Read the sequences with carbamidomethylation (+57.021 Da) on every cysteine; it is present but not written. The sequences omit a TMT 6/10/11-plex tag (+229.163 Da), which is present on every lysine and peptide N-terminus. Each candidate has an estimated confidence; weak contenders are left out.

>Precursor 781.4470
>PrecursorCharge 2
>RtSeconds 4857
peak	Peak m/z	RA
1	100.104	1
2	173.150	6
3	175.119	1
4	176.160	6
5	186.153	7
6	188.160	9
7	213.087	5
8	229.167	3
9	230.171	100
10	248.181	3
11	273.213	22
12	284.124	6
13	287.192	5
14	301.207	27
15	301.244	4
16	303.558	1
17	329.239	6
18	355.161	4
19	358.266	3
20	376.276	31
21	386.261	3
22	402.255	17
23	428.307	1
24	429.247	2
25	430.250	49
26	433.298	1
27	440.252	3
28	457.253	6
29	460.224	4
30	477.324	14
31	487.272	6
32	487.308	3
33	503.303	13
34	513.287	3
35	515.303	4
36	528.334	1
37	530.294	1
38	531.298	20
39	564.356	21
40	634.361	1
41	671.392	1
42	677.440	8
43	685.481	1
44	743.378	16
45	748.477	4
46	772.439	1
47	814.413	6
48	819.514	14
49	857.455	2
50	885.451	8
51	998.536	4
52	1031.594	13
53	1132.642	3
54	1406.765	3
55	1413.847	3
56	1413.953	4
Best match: AETPDAALSTK
Assignment confidence: secure, 99%
Modifications: only the fixed ones
Calculated monoisotopic mass: 1560.8765 Da
Intensity explained: 80%
Backbone bonds with an ion: 9 of 10
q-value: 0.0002
What each peak is: 213.087 [internal PD]; 230.171 [tag ion]; 273.213 [a1]; 284.124 [internal PDA]; 301.207 [b1]; 355.161 [internal PDAA]; 358.266 [y1-H2O]; 376.276 [y1]; 402.255 [a2]; 430.250 [b2]; 477.324 [y2]; 503.303 [a3]; 513.287 [b3-H2O]; 531.298 [b3]; 564.356 [y3]; 677.440 [y4]; 743.378 [b5]; 748.477 [y5]; 772.439 [prec-H2O++]; 814.413 [b6]; 819.514 [y6]; 857.455 [a7]; 885.451 [b7]; 998.536 [b8]; 1031.594 [y8]; 1132.642 [y9]

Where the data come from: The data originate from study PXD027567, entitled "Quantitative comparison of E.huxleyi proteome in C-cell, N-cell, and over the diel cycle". Species sampled: Emiliania huxleyi. Digestion enzyme: trypsin. The instrument in this experiment was Q Exactive HF; ions were fragmented by HCD.